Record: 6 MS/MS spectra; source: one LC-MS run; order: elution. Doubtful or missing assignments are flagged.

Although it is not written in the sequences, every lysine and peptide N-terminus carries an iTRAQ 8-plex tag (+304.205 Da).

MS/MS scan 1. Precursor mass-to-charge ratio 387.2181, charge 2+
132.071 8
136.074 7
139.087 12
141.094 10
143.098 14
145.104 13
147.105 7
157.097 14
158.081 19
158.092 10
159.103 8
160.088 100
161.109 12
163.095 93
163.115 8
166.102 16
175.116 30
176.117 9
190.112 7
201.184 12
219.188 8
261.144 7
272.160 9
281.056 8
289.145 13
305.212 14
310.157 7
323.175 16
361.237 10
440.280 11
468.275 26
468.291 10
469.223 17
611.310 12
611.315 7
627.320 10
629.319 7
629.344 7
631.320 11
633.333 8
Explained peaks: no assignments
Candidate: unknown
Measured neutral mass: 772.422 Da

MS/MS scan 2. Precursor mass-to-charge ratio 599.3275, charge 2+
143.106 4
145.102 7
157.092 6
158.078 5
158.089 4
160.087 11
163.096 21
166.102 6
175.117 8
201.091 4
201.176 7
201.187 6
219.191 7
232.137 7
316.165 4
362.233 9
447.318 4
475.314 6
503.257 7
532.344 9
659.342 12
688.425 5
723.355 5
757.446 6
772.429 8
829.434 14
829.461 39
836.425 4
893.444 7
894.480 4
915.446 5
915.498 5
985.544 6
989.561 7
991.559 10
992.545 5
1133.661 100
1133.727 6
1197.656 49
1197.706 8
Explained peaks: no assignments
Candidate: no confident match
Measured neutral mass: 1196.640 Da

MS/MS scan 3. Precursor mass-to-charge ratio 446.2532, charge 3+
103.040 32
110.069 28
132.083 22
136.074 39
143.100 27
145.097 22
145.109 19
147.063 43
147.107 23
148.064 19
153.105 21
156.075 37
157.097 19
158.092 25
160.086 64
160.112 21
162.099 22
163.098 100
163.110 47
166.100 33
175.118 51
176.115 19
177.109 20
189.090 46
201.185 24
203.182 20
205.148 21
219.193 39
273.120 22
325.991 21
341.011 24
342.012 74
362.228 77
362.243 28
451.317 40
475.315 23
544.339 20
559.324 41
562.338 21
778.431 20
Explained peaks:
m/z 158.092: y1-NH3
m/z 175.118: y1
m/z 273.120: y2-NH3
m/z 362.228: b1
m/z 475.315: b2
m/z 544.339: b3-H2O
m/z 559.324: y5
m/z 562.338: b3
m/z 778.431: b5
Candidate: GLSTDIGVDR
Reliability: 0.40
Measured neutral mass: 1335.738 Da

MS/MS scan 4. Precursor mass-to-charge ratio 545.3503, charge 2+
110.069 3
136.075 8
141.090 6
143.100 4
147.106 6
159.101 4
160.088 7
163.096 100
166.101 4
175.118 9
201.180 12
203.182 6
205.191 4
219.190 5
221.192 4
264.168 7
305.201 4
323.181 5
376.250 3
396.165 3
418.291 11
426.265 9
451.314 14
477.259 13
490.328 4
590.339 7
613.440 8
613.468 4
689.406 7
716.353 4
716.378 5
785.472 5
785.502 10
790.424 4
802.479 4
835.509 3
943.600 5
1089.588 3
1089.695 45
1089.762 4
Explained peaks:
m/z 175.118: y1
m/z 477.259: b2
m/z 590.339: b3
m/z 613.440: y5
m/z 689.406: b4
m/z 802.479: b5
Candidate: GDIVLLR
Reliability: 0.30
Competing matches: GDIVILR (0.30)
I/L variants: identical fragment masses.
Measured neutral mass: 1088.686 Da

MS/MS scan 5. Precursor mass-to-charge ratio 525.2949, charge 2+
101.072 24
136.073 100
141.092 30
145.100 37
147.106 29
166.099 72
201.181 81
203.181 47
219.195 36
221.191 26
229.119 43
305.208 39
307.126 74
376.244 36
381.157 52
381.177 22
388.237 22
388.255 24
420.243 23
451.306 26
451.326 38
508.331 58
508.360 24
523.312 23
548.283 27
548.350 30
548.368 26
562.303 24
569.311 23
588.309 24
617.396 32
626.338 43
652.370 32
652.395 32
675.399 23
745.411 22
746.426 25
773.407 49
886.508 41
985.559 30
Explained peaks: no assignments
Candidate: none found
Measured neutral mass: 1048.575 Da

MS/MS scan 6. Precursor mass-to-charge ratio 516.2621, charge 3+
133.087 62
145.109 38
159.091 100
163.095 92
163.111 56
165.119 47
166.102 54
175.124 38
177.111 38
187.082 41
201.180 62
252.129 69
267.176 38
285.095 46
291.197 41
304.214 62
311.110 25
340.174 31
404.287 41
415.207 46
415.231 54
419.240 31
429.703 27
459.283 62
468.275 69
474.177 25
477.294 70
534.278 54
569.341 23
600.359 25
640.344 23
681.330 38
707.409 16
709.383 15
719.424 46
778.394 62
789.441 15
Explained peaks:
m/z 159.091: immonium W
m/z 419.240: y3
m/z 468.275: b1
m/z 534.278: y4
m/z 681.330: y5
m/z 778.394: y6
Candidate: YWDPFDIMR
Reliability: 0.60
Measured neutral mass: 1545.764 Da

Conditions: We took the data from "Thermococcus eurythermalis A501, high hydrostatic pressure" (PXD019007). The sample was sourced from Thermococcus eurythermalis. Quantitative proteomics of the hyperthermophilic, piezophilic archaeon Thermococcus eurythermalis A501 under extreme stresses, here high hydrostatic pressure. Cells grown at 40 MPa (at 85°C and 95°C) were compared with the optimal condition (85°C, pH 7, 2.3% NaCl, 10 MPa), using quadruplicate cultures and 8-plex iTRAQ labelling. Sample details: strain: A501; material: cells; medium: Thermococcales rich medium; genome: CP008887-CP008888. Digest: trypsin. Data acquired on TripleTOF 5600.